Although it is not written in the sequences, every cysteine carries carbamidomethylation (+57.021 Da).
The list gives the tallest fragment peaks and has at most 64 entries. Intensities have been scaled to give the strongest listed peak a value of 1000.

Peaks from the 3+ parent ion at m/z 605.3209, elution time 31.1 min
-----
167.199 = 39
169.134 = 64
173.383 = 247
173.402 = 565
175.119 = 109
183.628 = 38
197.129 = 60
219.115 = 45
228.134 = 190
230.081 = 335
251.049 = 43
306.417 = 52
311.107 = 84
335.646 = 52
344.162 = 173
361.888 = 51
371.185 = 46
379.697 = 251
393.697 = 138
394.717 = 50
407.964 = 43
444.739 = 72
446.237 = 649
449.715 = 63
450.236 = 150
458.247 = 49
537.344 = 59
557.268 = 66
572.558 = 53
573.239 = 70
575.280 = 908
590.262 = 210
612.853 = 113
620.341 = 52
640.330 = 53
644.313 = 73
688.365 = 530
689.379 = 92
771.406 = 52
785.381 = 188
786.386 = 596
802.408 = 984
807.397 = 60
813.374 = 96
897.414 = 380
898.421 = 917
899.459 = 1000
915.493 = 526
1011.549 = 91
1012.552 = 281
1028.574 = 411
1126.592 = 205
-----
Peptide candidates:
1) MKSDQPVIINLEGVDR | 99%
Modifications: none
Chemical formula: C77H132N22O26S
Precursor error: +0.3 ppm
Share of listed intensity explained: 68%
Bond coverage: 9 of 15
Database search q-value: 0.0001
Taxon: Ferrimicrobium acidiphilum
Annotated peaks: 169.13: internal PV-CO, 175.12: y1, 197.13: internal PV, 228.13: internal IN, 335.65: b6-NH3(2+), 344.16: b6(2+), 393.70: b7(2+), 446.24: y4, 450.24: b8(2+), 458.25: y8(2+), 537.34: internal PVIIN, 557.27: y5-H2O, 573.24: b5-NH3, 575.28: y5, 590.26: b5, 612.85: y11(2+), 620.34: b11(2+), 688.37: y6, 785.38: y7-NH3, 786.39: b7, 802.41: y7, 899.46: b8, 915.49: y8, 1011.55: y9-NH3, 1012.55: b9, 1028.57: y9, 1126.59: b10

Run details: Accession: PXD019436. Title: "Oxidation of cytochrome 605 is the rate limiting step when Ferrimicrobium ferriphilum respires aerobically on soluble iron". Origin (species): Ferrimicrobium acidiphilum DSM 19497. Sample details: run type: fraction series; strain: DSM 19497; material: cells; fraction: basic reverse phase fraction 08. Digest: trypsin. Run on Orbitrap Fusion, fragmented with HCD.